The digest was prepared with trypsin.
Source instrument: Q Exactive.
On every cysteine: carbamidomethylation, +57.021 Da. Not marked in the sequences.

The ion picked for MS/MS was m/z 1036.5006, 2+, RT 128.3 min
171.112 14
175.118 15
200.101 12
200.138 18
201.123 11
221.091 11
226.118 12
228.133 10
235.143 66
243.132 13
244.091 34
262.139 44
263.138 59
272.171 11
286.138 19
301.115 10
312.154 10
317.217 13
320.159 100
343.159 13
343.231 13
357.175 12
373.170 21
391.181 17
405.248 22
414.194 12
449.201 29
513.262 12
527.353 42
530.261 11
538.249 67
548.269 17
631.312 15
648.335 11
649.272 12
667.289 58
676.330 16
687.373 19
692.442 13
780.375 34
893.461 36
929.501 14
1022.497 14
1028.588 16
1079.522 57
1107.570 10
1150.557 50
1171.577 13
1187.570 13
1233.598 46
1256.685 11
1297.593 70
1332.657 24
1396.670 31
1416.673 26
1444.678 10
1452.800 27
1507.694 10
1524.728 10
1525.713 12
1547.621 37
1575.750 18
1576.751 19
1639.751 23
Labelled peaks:
  262.139 y2+
  391.181 y3+
  538.249 y4+
  667.289 y5+
  780.375 y6+
  893.461 y7+
  1022.497 y8+
  1079.522 y9+
  1150.557 y10+
  1297.593 y11+
  1396.670 y12+
  1524.728 y13+
  1639.751 y14+
  263.138 b2+
  320.159 b3+
  548.269 b5+
  676.330 b6+
  373.170 y3-H2O+
  1233.598 y11-CH4SO+
  1332.657 y12-CH4SO+
  1507.694 y13-NH3+
  1575.750 y14-CH4SO+
  530.261 b5-H2O+
  235.143 a2+
  648.335 a6+
  171.112 int. GL
  200.138 int. QV-CO
  221.091 int. YG
  228.133 int. QV
  243.132 int. EL
  244.091 int. DQ
  286.138 int. GLD
  343.159 int. DQV
  357.175 int. LDQ
  414.194 int. GLDQ
  449.201 int. YGLD
  1576.751 y14-CH4SO+ isotope
What it could be:
1. VYGLDQVM[+15.9949]AGELLEFEDK (0.99)
Molecular formula: C92H142N20O32S
Calculated mass: 2070.9820 Da
Explained intensity: 72%
Residues whose order the peaks leave open: V1-Y2, D17-K18